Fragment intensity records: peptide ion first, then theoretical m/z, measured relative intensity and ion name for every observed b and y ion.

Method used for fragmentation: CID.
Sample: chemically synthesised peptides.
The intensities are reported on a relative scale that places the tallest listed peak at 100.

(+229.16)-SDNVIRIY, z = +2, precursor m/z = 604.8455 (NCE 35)
[457.766]=100 = b6^2+
[432.229]=68 = b2
[777.462]=68 = y6
[645.341]=43 = b4
[514.309]=20 = b7^2+
[758.425]=20 = b5
[546.272]=12 = b3
[295.165]=5 = y2
[451.266]=5 = y3
[564.350]=5 = y4
[892.489]=5 = y7
[317.202]=4 = b1
[663.419]=4 = y5
[182.081]=1 = y1

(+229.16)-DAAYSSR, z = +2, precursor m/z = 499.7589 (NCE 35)
[654.321]=100 = y6
[650.335]=72 = b4
[345.197]=60 = b1
[737.367]=54 = b5
[487.271]=50 = b3
[824.399]=32 = b6
[175.119]=26 = y1
[416.234]=21 = b2
[583.283]=16 = y5
[512.246]=10 = y4
[349.183]=6 = y3
[262.151]=5 = y2
[327.664]=2 = y6^2+
[292.145]=1 = y5^2+

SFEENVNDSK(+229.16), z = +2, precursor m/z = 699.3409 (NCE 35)
[692.378]=100 = y4
[463.308]=55 = y2
[582.291]=40 = y8^2+
[905.489]=35 = y6
[578.335]=33 = y3
[376.276]=30 = y1
[791.446]=28 = y5
[655.825]=22 = y9^2+
[1034.532]=21 = y7
[935.374]=19 = b8
[607.236]=17 = b5
[706.304]=16 = b6
[1022.406]=14 = b9
[493.193]=13 = b4
[364.150]=9 = b3
[517.769]=9 = y7^2+
[820.347]=9 = b7
[235.108]=6 = b2
[1163.574]=4 = y8
[396.227]=2 = y5^2+
[453.248]=2 = y6^2+

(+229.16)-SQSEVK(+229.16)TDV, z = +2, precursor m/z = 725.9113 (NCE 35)
[667.372]=100 = b8^2+
[559.335]=15 = b6^2+
[661.335]=11 = b4
[691.419]=9 = y4
[609.858]=8 = b7^2+
[790.487]=7 = y5
[1006.562]=6 = y7
[760.404]=5 = b5
[317.202]=3 = b1
[445.261]=3 = b2
[919.530]=3 = y6
[532.293]=2 = b3
[1134.620]=2 = y8
[1117.662]=1 = b6

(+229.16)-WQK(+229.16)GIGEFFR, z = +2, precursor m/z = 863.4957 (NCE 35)
[776.440]=100 = b9^2+
[1257.736]=74 = b7
[702.906]=71 = b8^2+
[629.371]=70 = b7^2+
[825.425]=65 = y7
[469.256]=61 = y3
[1551.872]=47 = b9
[655.320]=40 = y5
[901.566]=32 = b3
[1182.683]=32 = y8
[958.587]=31 = b4
[1071.672]=31 = b5
[1310.742]=28 = y9
[655.875]=26 = y9^2+
[416.250]=25 = b1
[544.308]=19 = b2
[536.339]=18 = b5^2+
[1404.804]=16 = b8
[768.404]=14 = y6
[564.850]=12 = b6^2+
[1128.693]=12 = b6
[591.845]=11 = y8^2+
[598.298]=7 = y4
[322.187]=5 = y2

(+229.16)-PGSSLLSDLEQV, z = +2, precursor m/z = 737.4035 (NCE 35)
[784.477]=100 = b6
[1228.662]=95 = b10
[1099.620]=85 = b9
[871.509]=50 = b7
[986.536]=50 = b8
[671.393]=38 = b5
[690.330]=38 = y6
[603.298]=25 = y5
[246.145]=18 = y2
[803.415]=15 = y7
[375.187]=12 = y3
[558.308]=12 = b4
[471.276]=10 = b3
[488.271]=5 = y4
[916.499]=5 = y8

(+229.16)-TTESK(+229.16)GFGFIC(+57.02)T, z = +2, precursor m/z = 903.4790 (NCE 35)
[707.393]=100 = b9^2+
[843.950]=57 = b11^2+
[763.935]=56 = b10^2+
[633.858]=28 = b8^2+
[561.308]=10 = b3
[1245.650]=10 = y9
[605.348]=8 = b7^2+
[1005.598]=8 = b5
[1158.618]=6 = y8
[1209.688]=6 = b7
[1413.778]=6 = b9
[648.340]=5 = b4
[1475.740]=5 = y11
[531.813]=4 = b6^2+
[1062.620]=4 = b6
[1526.862]=4 = b10
[1266.709]=3 = b8
[331.218]=2 = b1
[432.266]=2 = b2
[687.850]=2 = y10^2+
[801.360]=2 = y7
[1374.693]=2 = y10
[280.096]=1 = y2
[738.374]=1 = y11^2+
[744.339]=1 = y6

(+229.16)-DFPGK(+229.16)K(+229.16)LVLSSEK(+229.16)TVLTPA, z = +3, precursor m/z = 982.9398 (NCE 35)
[843.550]=100 = b9^2+
[1330.332]=58 = b16^2+
[787.008]=50 = b8^2+
[1301.811]=50 = y18^2+
[1380.856]=50 = b17^2+
[737.473]=25 = b7^2+
[930.582]=25 = b11^2+
[995.103]=25 = b12^2+
[1273.790]=25 = b15^2+
[345.197]=17 = b1
[680.931]=17 = b6^2+
[1087.656]=17 = y8
[1173.732]=17 = b13^2+
[1228.277]=17 = y17^2+
[1261.720]=17 = y10
[1374.804]=17 = y11
[492.266]=8 = b2
[958.613]=8 = y7
[1174.688]=8 = y9
[1224.256]=8 = b14^2+

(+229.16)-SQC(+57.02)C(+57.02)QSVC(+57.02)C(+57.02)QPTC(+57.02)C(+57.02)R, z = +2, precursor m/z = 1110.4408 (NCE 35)
[1527.601]=100 = b10
[693.281]=99 = y5
[1141.401]=99 = y8
[981.370]=86 = y7
[1079.481]=65 = b7
[980.413]=50 = b6
[1327.501]=47 = y10
[893.381]=38 = b5
[1240.469]=31 = y9
[821.339]=25 = y6
[1239.512]=25 = b8
[1775.621]=24 = y13
[1399.542]=21 = b9
[1615.590]=15 = y12
[445.261]=14 = b2
[1455.560]=14 = y11
[765.322]=13 = b4
[1725.701]=13 = b12
[605.291]=11 = b3
[952.343]=11 = y14^2+
[1903.679]=11 = y14
[495.180]=7 = y3
[1885.732]=7 = b13
[596.228]=5 = y4
[317.202]=4 = b1
[335.150]=2 = y2
[888.314]=2 = y13^2+
[728.283]=1 = y11^2+

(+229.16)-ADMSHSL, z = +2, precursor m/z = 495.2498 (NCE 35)
[429.702]=100 = b6^2+
[386.186]=54 = b5^2+
[416.234]=26 = b2
[634.307]=18 = b4
[771.366]=13 = b5
[574.265]=10 = y5
[219.134]=6 = y2
[547.275]=6 = b3
[356.193]=4 = y3
[443.225]=4 = y4

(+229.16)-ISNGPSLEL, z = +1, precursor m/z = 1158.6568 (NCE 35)
[1027.562]=100 = b8
[898.520]=43 = b7
[544.329]=19 = b3
[785.435]=19 = b6
[601.351]=16 = b4
[430.286]=7 = b2
[816.410]=6 = y8
[343.254]=4 = b1
[558.313]=3 = y5
[615.335]=3 = y6
[698.403]=2 = b5
[729.378]=1 = y7

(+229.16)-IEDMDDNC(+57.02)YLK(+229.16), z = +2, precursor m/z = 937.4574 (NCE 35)
[587.324]=100 = b3
[1287.591]=70 = y8
[833.391]=64 = b5
[948.418]=58 = b6
[926.497]=53 = y5
[1041.524]=51 = y6
[376.276]=26 = y1
[472.297]=26 = b2
[1402.618]=20 = y9
[1498.639]=18 = b10
[343.254]=17 = b1
[812.454]=17 = y4
[1385.555]=17 = b9
[652.423]=16 = y3
[1156.551]=16 = y7
[1531.661]=16 = y10
[489.360]=15 = y2
[1062.461]=15 = b7
[718.364]=10 = b4
[1222.492]=8 = b8
[701.813]=2 = y9^2+
[766.334]=1 = y10^2+

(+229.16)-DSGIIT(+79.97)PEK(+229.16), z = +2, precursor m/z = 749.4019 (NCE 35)
[602.335]=100 = b4
[376.276]=14 = y1
[715.419]=12 = b5
[345.197]=6 = b1
[1122.528]=4 = b8
[1153.607]=4 = y8
[489.251]=3 = b3
[896.433]=3 = b6
[432.229]=2 = b2
[505.318]=1 = y2
[783.385]=1 = y4
[1066.575]=1 = y7

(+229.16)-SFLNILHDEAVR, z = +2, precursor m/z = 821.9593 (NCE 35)
[474.267]=100 = y4
[1169.652]=83 = b8
[804.482]=73 = b5
[917.566]=58 = b6
[691.398]=56 = b4
[685.369]=48 = b10^2+
[1066.564]=44 = y9
[839.437]=42 = y7
[726.353]=39 = y6
[649.851]=37 = b9^2+
[577.355]=26 = b3
[464.271]=25 = b2
[952.521]=23 = y8
[585.329]=22 = b8^2+
[734.904]=22 = b11^2+
[1179.648]=22 = y10
[345.224]=19 = y3
[1326.716]=18 = y11
[589.294]=17 = y5
[1468.800]=17 = b11
[317.202]=16 = b1
[1054.625]=13 = b7
[1298.694]=13 = b9
[527.816]=11 = b7^2+
[1369.731]=8 = b10
[663.862]=7 = y11^2+
[590.328]=4 = y10^2+
[274.187]=1 = y2